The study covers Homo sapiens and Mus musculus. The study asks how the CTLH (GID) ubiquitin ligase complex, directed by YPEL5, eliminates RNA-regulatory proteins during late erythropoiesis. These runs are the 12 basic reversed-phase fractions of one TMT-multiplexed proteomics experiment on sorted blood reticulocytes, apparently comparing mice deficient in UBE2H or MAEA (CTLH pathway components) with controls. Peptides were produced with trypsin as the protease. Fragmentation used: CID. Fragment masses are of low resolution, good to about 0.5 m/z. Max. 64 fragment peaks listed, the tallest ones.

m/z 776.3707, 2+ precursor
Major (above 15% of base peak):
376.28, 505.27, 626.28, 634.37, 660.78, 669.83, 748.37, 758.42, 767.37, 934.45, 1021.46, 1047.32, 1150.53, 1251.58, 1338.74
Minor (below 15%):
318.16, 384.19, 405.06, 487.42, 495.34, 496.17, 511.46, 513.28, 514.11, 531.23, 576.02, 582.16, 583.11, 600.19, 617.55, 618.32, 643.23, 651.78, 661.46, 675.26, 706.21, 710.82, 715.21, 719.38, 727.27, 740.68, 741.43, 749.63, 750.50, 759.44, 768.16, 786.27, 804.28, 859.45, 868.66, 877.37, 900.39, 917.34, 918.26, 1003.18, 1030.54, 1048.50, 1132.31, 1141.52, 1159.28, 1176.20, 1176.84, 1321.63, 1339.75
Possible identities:
1. NVSTESGENEEK(+229.16) (very high)
Modified residues: a TMT 6/10/11-plex tag on K12
Formula: C59[13C]4H103N16[15N]O28
Monoisotopic mass: 1550.7263 Da
Mass error: +0.4 ppm
Bond coverage: 11 of 11
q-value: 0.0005
Taxon: Mus musculus
Fragment matches: y1 = 376.28 | y2 = 505.27 | y3 = 634.37 | y4 = 748.37 | y5 = 877.37 | y6 = 934.45 | y7 = 1021.46 | y7²⁺ = 511.46 | y8 = 1150.53 | y9 = 1251.58 | y9²⁺ = 626.28 | y10 = 1338.74 | y10²⁺ = 669.83 | y11²⁺ = 719.38 | b5 = 531.23 | b6 = 618.32 | b7 = 675.26 | b8 = 804.28 | b9 = 918.26 | b10 = 1047.32 | y5-H2O = 859.45 | y6-NH3 = 917.34 | y10-NH3 = 1321.63 | y10-H2O²⁺ = 660.78 | b4-H2O = 384.19 | b5-H2O = 513.28 | b6-H2O = 600.19 | b8-H2O = 786.27 | b9-H2O = 900.39 | parent-H2O²⁺ = 767.37 | b10 M+1 = 1048.50 | y10 M+1 = 1339.75